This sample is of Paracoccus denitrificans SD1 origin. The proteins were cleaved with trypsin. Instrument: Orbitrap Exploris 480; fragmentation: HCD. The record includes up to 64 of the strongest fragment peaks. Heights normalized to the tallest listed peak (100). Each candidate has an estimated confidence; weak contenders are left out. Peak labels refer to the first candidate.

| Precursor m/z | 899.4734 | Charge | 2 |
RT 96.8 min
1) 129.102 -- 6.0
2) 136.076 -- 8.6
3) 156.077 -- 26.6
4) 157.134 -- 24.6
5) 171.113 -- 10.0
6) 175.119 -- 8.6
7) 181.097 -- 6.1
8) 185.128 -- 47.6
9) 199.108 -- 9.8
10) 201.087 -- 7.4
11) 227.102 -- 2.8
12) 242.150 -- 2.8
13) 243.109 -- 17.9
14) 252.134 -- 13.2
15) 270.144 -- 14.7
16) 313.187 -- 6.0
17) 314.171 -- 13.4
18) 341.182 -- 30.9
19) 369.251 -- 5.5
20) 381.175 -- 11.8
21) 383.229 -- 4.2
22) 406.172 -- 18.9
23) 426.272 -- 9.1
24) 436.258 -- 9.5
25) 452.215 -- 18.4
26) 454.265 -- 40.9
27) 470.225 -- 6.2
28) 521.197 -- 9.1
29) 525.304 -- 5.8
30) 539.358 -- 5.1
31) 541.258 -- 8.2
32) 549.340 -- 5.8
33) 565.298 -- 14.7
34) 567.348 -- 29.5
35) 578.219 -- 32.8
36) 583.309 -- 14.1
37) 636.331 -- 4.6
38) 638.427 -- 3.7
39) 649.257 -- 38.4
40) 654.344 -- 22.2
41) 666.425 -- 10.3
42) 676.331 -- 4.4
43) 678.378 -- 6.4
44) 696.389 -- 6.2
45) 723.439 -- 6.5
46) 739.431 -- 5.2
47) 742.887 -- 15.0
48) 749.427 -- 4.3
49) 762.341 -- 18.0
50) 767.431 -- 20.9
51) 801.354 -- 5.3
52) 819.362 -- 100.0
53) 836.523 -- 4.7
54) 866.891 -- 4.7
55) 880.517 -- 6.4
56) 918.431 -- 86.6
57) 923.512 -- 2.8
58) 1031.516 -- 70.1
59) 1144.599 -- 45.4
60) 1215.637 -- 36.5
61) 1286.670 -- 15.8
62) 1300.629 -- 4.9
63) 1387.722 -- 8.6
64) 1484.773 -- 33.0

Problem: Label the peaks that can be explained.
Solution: 156.077 is y1 +H | 243.109 is y2 +S | 406.172 is y3 +Y | 521.197 is y4 +D | 578.219 is y5 +G | 649.257 is y6 +A | 762.341 is y7 +L | 819.362 is y8 +G | 918.431 is y9 +V | 1031.516 is y10 +I | 1144.599 is y11 +L | 1215.637 is y12 +A | 1286.670 is y13 +A | 1387.722 is y14 +T | 1484.773 is y15 +P | 742.887 is y15^2+ | 185.128 is b2 +LA | 314.171 is b3 +E | 583.309 is b6 +PTA | 654.344 is b7 +A | 767.431 is b8 +L | 880.517 is b9 +I | 801.354 is y8-H2O | 565.298 is b6-H2O | 636.331 is b7-H2O | 157.134 is a2 | 739.431 is a8 | 171.113 is int GL | 181.097 is int PT-H2O | 199.108 is int PT | 201.087 is int AE | 227.102 is int EP | 242.150 is int GLA | 252.134 is int PTA-H2O | 270.144 is int PTA | 341.182 is int PTAA | 369.251 is int AALI | 454.265 is int PTAAL | 567.348 is int PTAALI | 136.076 is imm. Y

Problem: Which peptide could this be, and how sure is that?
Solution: LAEPTAALIVGLAGDYSH 99%